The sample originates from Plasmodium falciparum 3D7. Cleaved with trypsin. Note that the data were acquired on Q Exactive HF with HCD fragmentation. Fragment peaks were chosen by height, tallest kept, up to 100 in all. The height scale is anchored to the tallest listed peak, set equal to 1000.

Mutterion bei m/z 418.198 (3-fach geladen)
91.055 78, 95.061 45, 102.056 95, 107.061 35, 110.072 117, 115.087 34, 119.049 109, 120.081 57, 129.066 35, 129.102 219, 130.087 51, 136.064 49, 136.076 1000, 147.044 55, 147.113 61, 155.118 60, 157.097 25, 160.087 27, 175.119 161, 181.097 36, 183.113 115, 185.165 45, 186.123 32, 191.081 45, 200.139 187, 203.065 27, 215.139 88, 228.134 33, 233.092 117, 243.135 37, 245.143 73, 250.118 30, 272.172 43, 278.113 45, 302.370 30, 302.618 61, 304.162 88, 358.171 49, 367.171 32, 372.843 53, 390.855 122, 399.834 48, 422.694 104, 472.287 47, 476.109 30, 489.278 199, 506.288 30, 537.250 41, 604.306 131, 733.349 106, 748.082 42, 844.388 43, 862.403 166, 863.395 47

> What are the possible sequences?
YNIEEDGKER - 0.99

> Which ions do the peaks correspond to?
175.119 (y(1)+) | 304.162 (y(2)+) | 489.278 (y(4)+) | 245.143 (y(4)++) | 604.306 (y(5)+) | 733.349 (y(6)+) | 278.113 (b(2)+) | 358.171 (y(6)-H2O++) | 844.388 (y(7)-H2O+) | 422.694 (y(7)-H2O++) | 250.118 (a(2)+) | 186.123 (int(GK)) | 200.139 (int(NI-CO)) | 215.139 (int(IE-CO)) | 228.134 (int(NI)) | 243.135 (int(IE)) | 102.056 (imm(E)) | 136.076 (imm(Y))

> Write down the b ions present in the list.
b2.

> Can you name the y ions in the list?
y1, y2, y4, y5 and y6.

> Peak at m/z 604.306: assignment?
m/z: 604.306 | Ion: y(5)+ | Description: the last 5 residues (DGKER), charge 1+

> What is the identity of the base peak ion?
The peak at m/z 136.076 is assigned to imm(Y), which represents the immonium ion of tyrosine.